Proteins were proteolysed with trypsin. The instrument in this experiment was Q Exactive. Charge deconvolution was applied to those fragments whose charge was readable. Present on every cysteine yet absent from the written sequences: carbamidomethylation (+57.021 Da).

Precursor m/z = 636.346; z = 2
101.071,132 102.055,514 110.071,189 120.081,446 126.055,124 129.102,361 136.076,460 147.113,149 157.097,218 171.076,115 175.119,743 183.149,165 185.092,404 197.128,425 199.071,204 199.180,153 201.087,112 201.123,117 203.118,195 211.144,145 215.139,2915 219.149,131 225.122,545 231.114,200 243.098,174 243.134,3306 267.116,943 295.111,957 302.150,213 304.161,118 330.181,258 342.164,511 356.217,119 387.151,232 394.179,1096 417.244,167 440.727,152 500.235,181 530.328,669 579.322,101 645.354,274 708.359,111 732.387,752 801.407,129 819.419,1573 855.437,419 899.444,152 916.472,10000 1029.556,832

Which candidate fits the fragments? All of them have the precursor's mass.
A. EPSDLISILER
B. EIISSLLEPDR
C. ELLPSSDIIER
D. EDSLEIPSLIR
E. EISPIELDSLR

ELLPSSDIIER, labeled C. The b and y ions that match come to 5 for A, 5 for B, 12 for C, 1 for D and 4 for E.

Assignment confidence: confident, 99%
Peak annotations:
mz,ion
102.055,a1
157.097,internal PS-CO
175.119,y1
183.149,internal LP-CO
185.092,internal PS
211.144,internal LP
215.139,a2
225.122,b2-H2O
243.134,b2
304.161,y2
356.217,b3
387.151,internal PSSD
417.244,y3
500.235,internal PSSDI
530.328,y4
645.354,y5
732.387,y6
801.407,y7-H2O
819.419,y7
855.437,b8
899.444,y8-NH3
916.472,y8
1029.556,y9